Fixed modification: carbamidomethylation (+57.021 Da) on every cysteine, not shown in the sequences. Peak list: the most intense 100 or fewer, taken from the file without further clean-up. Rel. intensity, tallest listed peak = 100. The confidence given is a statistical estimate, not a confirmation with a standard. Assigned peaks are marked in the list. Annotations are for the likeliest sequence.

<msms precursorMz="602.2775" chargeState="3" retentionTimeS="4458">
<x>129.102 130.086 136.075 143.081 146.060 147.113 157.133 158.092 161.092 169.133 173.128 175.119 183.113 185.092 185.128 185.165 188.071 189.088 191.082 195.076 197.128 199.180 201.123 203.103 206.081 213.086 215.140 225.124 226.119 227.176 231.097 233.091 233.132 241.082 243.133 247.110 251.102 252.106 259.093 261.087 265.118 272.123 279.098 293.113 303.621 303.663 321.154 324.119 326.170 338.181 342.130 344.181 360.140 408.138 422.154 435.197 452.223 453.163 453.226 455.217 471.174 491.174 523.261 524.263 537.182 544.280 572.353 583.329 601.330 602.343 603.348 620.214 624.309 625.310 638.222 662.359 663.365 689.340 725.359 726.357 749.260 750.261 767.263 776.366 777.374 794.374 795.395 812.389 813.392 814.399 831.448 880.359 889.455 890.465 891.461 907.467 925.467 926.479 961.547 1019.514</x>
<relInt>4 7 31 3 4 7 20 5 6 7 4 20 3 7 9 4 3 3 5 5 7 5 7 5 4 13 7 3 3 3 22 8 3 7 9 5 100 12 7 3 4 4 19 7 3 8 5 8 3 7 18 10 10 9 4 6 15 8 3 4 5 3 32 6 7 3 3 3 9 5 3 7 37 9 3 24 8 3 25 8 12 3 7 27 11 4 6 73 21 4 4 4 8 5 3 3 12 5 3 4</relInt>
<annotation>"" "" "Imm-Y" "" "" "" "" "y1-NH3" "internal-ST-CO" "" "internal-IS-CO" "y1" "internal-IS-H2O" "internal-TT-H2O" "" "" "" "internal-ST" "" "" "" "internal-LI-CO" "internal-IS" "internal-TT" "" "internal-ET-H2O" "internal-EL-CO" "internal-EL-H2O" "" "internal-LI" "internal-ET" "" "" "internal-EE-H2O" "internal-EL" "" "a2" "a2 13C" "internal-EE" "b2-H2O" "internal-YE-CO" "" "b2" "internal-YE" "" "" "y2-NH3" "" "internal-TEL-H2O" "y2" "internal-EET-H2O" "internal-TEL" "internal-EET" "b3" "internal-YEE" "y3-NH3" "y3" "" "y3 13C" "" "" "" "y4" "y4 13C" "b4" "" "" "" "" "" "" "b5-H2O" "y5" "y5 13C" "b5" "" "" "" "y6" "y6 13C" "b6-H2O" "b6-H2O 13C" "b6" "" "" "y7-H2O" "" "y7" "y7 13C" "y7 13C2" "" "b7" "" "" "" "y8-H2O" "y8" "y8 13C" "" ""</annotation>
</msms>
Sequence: DYEETELISTTANYR
Match probability: 99%
Mods: none
Calculated mass: 1803.8163 Da
Error: -3.1 ppm
Intensity explained: 71%
Cleavages seen: 13 of 14
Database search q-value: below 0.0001
Taxon: Homo sapiens
Observed mass: 1803.811 Da
Order not shown by the fragments: D1-Y2

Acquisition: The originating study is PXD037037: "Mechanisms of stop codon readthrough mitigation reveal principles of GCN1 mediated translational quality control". The study covers Caenorhabditis elegans and Homo sapiens. Digestion: trypsin. Acquisition: HCD on Q Exactive HF.